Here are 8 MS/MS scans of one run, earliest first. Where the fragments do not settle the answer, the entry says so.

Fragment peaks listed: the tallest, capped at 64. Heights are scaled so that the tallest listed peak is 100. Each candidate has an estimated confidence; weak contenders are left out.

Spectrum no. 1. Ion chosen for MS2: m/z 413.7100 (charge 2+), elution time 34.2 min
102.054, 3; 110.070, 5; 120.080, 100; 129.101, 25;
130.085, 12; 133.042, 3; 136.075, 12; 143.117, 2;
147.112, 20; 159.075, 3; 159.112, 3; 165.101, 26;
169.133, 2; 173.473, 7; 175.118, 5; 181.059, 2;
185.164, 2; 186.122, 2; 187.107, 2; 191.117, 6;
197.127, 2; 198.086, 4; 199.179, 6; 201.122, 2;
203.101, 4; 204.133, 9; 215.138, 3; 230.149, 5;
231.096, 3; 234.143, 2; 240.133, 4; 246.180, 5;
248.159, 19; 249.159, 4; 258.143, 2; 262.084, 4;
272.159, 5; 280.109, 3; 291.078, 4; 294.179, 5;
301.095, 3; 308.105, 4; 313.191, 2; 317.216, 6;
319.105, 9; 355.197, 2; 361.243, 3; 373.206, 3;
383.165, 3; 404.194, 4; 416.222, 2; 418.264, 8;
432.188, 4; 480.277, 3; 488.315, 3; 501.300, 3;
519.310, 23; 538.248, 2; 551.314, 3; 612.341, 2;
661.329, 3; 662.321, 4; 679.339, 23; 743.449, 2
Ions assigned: 120.080: F immonium, 129.101: y1-H2O+, 679.339: y6+, 519.310: y5+, 147.112: y1+, 248.159: y2+, 130.085: y1-NH3+, 319.105: internal-C(+57.02)TG, 418.264: y4+, 230.149: y2-H2O+, 272.159: internal-TGL, 308.105: b2+, 432.188: internal-C(+57.02)TGL, 262.084: internal-C(+57.02)T, 133.042: C(cam) immonium, 361.243: y3+, 661.329: y6-H2O+, 301.095: internal-C(+57.02)TG-H2O, 501.300: y5-H2O+, 280.109: a2+, 373.206: internal-TGLT, 159.075: internal-TG, 215.138: internal-LT, 201.122: y4-NH3++, 197.127: internal-LT-H2O
Hits: {"FC(+57.02)TGLTK": "95%"}
Formula: C36H59N9O11S | Measured neutral mass: 825.405 Da

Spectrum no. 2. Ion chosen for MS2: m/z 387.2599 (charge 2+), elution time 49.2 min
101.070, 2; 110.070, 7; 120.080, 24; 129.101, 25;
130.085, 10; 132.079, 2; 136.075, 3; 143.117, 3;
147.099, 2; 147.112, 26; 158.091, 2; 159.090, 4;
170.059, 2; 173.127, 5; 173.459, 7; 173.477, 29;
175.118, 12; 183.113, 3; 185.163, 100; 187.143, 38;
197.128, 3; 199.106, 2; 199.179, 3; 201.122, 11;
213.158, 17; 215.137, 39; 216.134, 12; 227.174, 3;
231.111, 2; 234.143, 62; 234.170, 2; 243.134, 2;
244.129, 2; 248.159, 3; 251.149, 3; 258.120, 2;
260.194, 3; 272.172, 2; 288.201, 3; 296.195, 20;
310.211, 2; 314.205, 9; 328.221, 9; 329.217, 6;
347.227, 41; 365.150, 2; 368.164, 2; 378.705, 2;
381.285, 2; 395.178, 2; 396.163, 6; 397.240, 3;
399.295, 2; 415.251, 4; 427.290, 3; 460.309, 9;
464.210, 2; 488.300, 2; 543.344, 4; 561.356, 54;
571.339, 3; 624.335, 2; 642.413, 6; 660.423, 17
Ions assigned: 185.163: a2+, 234.143: y2+, 561.356: y5+, 347.227: y3+, 215.137: internal-TL, 187.143: internal-TL-CO, 147.112: y1+, 129.101: y1-H2O+, 296.195: b3-H2O+, 213.158: b2+, 660.423: y6+, 216.134: y2-H2O+, 201.122: internal-VT, 130.085: y1-NH3+, 314.205: b3+, 460.309: y4+, 328.221: internal-TLL, 642.413: y6-H2O+, 329.217: y3-H2O+, 173.127: internal-VT-CO, 543.344: y5-H2O+, 415.251: internal-TLLS, 427.290: b4+, 183.113: internal-VT-H2O, 199.179: internal-LL-CO, 227.174: internal-LL, 197.128: internal-TL-H2O, 399.295: a4+, 310.211: internal-TLL-H2O
Hits: {"LVTLLSK": "95%"}
Formula: C36H68N8O10 | Measured neutral mass: 772.505 Da

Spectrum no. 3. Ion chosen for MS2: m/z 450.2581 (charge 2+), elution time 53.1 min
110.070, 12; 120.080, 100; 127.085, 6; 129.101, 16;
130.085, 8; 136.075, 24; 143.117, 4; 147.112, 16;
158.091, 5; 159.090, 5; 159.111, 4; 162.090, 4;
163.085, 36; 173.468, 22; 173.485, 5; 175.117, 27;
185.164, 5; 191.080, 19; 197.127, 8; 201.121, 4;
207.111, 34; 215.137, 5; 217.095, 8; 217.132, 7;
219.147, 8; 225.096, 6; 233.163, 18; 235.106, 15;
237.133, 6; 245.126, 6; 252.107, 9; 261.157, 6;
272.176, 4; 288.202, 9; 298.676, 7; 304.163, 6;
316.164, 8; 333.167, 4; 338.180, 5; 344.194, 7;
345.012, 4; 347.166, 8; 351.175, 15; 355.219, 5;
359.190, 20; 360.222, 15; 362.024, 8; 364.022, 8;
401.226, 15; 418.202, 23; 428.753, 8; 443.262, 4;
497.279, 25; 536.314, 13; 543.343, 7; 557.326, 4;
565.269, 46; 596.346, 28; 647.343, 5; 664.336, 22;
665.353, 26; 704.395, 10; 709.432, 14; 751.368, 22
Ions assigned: 120.080: F immonium, 596.346: b5+, 175.117: y1+, 497.279: b4+, 233.163: a2+, 360.222: b3+, 110.070: H immonium, 298.676: b5++, 304.163: y2+, 261.157: b2+, 158.091: y1-NH3+
Hits: {"LFVHVER": "35%"}
Measured neutral mass: 898.502 Da

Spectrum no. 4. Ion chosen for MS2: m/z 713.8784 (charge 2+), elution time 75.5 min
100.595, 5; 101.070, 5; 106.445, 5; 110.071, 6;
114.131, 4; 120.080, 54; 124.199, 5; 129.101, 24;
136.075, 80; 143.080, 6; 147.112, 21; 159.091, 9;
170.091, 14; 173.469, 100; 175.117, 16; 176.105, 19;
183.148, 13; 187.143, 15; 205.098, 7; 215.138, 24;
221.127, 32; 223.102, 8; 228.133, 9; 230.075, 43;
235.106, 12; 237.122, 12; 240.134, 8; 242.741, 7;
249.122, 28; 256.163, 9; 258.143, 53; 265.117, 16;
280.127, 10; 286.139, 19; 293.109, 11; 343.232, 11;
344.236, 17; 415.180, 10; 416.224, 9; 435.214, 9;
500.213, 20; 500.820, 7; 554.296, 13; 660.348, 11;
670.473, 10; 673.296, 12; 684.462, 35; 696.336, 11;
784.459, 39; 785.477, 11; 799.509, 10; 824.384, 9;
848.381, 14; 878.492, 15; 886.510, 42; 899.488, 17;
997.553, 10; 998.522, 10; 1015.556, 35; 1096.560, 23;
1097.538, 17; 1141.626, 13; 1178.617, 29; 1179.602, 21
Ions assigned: 136.075: Y immonium, 120.080: F immonium, 886.510: y8+, 1015.556: y9+, 684.462: y6+, 221.127: a2+, 1178.617: y10+, 249.122: b2+, 129.101: y1-H2O+, 147.112: y1+, 997.553: y9-H2O+, 998.522: y9-NH3+
Hits: {"FTYESDPITLIK": "80%"}
Measured neutral mass: 1425.742 Da

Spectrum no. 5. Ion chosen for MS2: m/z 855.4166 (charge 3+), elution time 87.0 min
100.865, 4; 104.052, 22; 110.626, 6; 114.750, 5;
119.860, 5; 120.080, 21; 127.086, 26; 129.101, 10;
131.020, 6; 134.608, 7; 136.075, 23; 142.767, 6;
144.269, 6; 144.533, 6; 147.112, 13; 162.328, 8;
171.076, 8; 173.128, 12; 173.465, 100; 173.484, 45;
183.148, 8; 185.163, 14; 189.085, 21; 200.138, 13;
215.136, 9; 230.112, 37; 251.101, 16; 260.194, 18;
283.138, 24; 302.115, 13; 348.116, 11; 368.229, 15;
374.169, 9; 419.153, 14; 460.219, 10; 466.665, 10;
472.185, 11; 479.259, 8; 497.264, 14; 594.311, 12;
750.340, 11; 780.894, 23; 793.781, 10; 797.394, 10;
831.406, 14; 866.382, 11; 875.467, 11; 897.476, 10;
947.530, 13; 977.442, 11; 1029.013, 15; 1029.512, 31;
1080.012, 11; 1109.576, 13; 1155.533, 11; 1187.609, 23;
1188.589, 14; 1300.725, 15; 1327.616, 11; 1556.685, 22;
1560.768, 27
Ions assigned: 1029.512: y18++ 13C, 1560.768: y13+, 283.138: internal-PAN, 1187.609: y10+, 780.894: y13++, 104.052: M immonium, 189.085: b2+, 120.080: F immonium, 260.194: y2+, 1029.013: y18++, 1188.589: y21++, 497.264: internal-PANIT, 831.406: y14++, 147.112: y1+, 302.115: b3-H2O+, 594.311: y10++, 129.101: y1-H2O+, 374.169: internal-PFE, 171.076: b2-H2O+
Hits: {"TSMSTPANITPFEPGHFQVFDLK": "90%"}
Formula: C117H174N28O35S | Measured neutral mass: 2563.228 Da

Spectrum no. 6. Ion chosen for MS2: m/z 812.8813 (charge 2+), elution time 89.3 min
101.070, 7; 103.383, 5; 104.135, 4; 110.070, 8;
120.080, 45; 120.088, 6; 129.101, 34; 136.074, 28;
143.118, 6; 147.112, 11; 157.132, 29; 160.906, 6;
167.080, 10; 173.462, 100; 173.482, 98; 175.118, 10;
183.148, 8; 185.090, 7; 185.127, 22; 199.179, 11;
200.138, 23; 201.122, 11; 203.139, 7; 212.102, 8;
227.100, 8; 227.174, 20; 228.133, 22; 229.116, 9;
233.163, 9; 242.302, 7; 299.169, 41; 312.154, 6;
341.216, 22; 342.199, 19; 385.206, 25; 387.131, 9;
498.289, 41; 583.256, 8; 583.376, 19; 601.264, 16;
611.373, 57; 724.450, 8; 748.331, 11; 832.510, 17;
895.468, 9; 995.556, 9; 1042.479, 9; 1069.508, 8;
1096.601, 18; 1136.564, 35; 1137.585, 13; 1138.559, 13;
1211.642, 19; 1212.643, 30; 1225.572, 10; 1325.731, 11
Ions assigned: -
Hits: no peptide assigned
Measured neutral mass: 1623.748 Da

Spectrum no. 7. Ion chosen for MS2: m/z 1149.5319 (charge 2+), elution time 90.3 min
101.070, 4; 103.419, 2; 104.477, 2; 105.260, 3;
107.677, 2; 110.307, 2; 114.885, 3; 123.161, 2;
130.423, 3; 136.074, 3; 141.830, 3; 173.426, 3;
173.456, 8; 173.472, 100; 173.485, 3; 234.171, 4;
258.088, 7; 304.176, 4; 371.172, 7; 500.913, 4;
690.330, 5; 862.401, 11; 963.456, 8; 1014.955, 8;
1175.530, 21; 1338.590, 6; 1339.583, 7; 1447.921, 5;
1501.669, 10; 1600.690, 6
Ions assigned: 1175.530: y10+, 862.401: y7+, 1501.669: y12+, 963.456: y8+, 371.172: internal-PC(+57.02)L, 1339.583: y11+ 13C, 1600.690: y13+, 1338.590: y11+, 101.070: Q immonium, 136.074: Y immonium
Hits: {"AAQPC(+57.02)LGVYYPDTPWDSVMK": "90%"}
Formula: C104H152N24O31S2 | Protein's organism: Labeo rohita | Measured neutral mass: 2297.049 Da

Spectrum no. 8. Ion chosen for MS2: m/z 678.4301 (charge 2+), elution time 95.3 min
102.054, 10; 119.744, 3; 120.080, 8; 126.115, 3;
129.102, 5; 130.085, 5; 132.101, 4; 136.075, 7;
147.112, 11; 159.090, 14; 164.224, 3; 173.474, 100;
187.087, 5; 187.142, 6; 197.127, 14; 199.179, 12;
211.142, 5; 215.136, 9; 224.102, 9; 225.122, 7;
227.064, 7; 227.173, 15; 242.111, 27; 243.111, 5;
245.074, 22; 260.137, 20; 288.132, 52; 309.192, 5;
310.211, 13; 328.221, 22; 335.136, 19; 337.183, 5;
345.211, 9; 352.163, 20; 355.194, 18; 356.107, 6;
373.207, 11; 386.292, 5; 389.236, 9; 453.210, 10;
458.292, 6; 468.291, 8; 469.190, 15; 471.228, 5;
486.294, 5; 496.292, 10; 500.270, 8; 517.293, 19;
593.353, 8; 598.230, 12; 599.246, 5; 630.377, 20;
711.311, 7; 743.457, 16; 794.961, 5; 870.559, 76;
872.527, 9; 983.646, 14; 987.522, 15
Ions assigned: 870.559: y8+, 242.111: b3-H2O+, 328.221: internal-TII, 355.194: b4-H2O+, 983.646: y9+, 310.211: internal-TII-H2O, 373.207: b4+, 147.112: y1+, 345.211: a4+, 468.291: b5-H2O+, 129.102: y1-H2O+, 130.085: y1-NH3+, 486.294: b5+
Hits: {"GTTIIPLLTSVLK": "70%"}
Measured neutral mass: 1354.846 Da

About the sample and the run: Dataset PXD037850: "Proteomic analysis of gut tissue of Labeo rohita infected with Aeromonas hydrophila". Derived from Labeo rohita. Conditions of this sample: material: intestine tissue; treatment: vehicle (PBS injection); time: 48 hours post infection. Enzyme: trypsin. MS instrument: Orbitrap Fusion | fragmentation: HCD.